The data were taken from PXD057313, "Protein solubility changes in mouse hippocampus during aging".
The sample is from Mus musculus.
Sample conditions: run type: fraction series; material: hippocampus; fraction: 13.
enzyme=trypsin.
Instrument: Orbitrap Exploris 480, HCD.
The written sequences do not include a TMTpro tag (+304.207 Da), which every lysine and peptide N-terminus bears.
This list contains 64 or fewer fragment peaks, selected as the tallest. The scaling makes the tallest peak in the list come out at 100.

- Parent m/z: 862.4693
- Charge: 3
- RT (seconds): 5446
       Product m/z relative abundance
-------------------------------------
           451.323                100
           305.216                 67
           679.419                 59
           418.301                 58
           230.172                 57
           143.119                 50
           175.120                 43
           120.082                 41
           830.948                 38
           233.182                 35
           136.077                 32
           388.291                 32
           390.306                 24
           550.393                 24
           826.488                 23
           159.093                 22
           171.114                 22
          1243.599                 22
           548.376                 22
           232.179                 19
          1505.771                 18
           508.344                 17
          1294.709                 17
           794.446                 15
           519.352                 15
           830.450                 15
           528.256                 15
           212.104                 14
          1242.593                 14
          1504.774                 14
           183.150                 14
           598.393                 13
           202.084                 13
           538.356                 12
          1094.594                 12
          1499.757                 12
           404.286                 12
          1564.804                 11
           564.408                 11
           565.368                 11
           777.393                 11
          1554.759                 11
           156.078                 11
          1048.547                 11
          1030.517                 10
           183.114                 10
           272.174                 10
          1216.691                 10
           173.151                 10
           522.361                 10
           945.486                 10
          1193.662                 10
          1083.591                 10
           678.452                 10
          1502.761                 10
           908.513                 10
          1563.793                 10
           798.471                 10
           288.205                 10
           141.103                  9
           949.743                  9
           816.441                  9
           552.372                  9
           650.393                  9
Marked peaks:
- 451.32: y(1) +K
- 679.42: y(3) +PM
- 826.49: y(4) +F
- 1083.59: y(6) +QE
- 418.30: b(1) +L
- 519.35: b(2) +T
- 650.39: b(3) +M
- 794.45: b(5) +GS
- 1094.59: b(9)
- 1193.66: b(10) +V
- 1294.71: b(11) +T
- 945.49: b(16)-NH3++
- 390.31: a(1)
- 202.08: internal GSG
- 120.08: imm. F
- 305.22: cleaved tag
Candidate: LTMGSVGSGVTHAQEFPMK
Est. probability: 99%
Modified residues: only the fixed ones
Formula: C101[13C]14H187N25[15N]4O33S2
Calculated mass: 2584.3639 Da
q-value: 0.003
From protein: Leucine zipper putative tumor suppressor 3 (Lzts3, A2AHG0)
Organism: Mus musculus
Precursor neutral mass: 2584.386 Da
Residues whose order the peaks leave open: G4-S5, V6-G9, H12-A13, Q14-E15, P17-M18